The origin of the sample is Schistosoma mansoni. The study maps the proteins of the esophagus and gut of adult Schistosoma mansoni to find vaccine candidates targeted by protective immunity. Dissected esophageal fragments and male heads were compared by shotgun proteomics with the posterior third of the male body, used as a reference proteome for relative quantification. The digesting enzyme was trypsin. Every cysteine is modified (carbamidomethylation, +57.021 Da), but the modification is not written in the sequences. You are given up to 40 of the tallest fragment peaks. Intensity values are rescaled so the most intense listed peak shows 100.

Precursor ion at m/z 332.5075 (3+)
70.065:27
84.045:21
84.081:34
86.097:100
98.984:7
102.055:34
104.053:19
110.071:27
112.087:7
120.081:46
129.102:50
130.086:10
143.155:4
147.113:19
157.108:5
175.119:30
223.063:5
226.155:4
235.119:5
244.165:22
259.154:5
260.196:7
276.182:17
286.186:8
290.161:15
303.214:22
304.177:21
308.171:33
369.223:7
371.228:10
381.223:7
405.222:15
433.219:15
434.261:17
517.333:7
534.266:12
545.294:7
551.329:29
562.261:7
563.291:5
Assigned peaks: 175.12 [y1 +R], 303.21 [y2 +K], 563.29 [y4 +EM], 304.18 [b2 +RF], 433.22 [b3 +E], 562.26 [b4 +E], 157.11 [y1-H2O], 286.19 [y2-NH3], 276.18 [a2], 405.22 [a3], 534.27 [a4], 84.05 [imm(E-H2O)], 84.08 [imm(K-NH3)], 102.06 [imm(E)], 104.05 [imm(M)], 112.09 [imm(R-NH3)], 120.08 [imm(F)]
Match: RFEEMKR (99%)
Calculated mass: 994.5018 Da; Explained intensity: 43%; Protein match: LTD domain-containing protein (A0A5K4FFR4); Organism: Schistosoma mansoni; Precursor neutral mass: 994.501 Da; Order not fixed by the main ion series: R1-F2